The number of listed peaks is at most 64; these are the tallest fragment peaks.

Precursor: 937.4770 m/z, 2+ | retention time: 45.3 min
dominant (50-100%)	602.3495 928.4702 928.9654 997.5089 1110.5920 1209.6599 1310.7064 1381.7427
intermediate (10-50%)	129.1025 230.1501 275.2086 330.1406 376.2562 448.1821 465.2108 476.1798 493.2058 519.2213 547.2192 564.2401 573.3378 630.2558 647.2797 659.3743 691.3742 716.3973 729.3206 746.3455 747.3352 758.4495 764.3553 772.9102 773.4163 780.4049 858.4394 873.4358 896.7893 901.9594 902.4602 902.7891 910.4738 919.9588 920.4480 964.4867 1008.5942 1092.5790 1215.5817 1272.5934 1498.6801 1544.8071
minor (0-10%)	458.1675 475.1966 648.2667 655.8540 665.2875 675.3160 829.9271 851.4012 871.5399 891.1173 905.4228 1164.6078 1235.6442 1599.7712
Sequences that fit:
1. ASGNYATVISH[+57.0215]NPETKK	weak
2. ASGNYATVISHNPE[+57.0215]TKK	very weak
The doubt is over which residue is modified.
Peak identities (top candidate):
129.1025: y1-H2O
230.1501: int. TK
275.2086: y2
330.1406: b4
376.2562: y3
465.2108: a5
475.1966: b5-H2O
476.1798: b5-NH3
493.2058: b5
547.2192: b6-NH3
564.2401: b6
602.3495: y5
647.2797: b7-H2O
648.2667: b7-NH3
655.8540: y11 2+
665.2875: b7
691.3742: y12 2+
716.3973: y6
746.3455: b8-H2O
747.3352: b8-NH3
764.3553: b8
772.9102: y13 2+
773.4163: y13 2+ 13C
829.9271: y14 2+
858.4394: y15 2+
901.9594: y16 2+
902.4602: y16 2+ 13C
910.4738: y7
928.4702: precursor-H2O 2+
928.9654: precursor-NH3 2+
964.4867: b10
997.5089: y8
1092.5790: y9-H2O
1110.5920: y9
1209.6599: y10
1272.5934: b12
1310.7064: y11
1381.7427: y12
1498.6801: b14
1544.8071: y13

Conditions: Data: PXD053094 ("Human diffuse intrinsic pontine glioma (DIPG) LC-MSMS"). Taxonomy: Homo sapiens. The sample: material: anti-Flag immunoprecipitate from whole-cell lysate; extract: Flag affinity pull-down, SDS-PAGE gel bands. Cleavage enzyme: trypsin. MS/MS on Q Exactive HF, fragmentation by HCD.